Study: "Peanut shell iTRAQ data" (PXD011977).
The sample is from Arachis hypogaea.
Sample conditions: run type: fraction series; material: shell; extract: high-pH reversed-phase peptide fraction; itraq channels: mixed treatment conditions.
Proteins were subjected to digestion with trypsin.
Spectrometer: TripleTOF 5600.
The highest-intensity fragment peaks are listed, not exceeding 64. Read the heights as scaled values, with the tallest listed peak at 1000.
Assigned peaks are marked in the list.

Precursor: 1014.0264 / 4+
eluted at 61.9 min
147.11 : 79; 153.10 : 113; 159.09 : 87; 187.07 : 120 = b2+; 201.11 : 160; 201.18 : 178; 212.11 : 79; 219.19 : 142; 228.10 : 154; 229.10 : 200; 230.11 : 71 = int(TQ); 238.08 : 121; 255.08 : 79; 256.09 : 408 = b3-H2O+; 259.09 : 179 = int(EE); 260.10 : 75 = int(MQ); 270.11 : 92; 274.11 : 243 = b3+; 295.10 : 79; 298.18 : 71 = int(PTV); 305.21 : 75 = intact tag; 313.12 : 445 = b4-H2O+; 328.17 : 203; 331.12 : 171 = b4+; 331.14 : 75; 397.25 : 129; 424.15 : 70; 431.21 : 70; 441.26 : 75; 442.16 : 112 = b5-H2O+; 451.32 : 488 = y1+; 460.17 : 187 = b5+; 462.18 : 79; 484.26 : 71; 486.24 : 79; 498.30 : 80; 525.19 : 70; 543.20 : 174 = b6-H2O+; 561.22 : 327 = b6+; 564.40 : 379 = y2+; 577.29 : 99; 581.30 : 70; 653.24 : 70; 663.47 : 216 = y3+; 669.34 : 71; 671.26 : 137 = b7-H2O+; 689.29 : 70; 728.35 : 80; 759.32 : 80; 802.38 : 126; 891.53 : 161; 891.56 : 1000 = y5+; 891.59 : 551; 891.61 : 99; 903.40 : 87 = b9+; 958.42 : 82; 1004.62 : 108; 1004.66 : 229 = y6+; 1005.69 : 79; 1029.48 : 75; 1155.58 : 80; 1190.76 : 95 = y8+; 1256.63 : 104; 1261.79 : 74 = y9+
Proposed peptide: [Acetyl]-GSSGETQITPTVVSDEEANLFGMQLASASVLPMVLK[iTRAQ8plex]
ID confidence: 0.90
Alternatives: -
Modified residues: acetylation on the N-terminus and an iTRAQ 8-plex tag on K36 | Formula: C169[13C]7H290N43[15N]O60S2 | Theoretical neutral mass: 4052.0641 Da | Precursor error: +3.1 ppm | Bond coverage: 13 of 35 | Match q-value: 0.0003 | Protein: caffeate O-methyltransferase (Ahy_B10g103926, A0A444X4D8) | Residues: 2-37 | Protein's organism: Arachis hypogaea | Observed mass: 4052.076 Da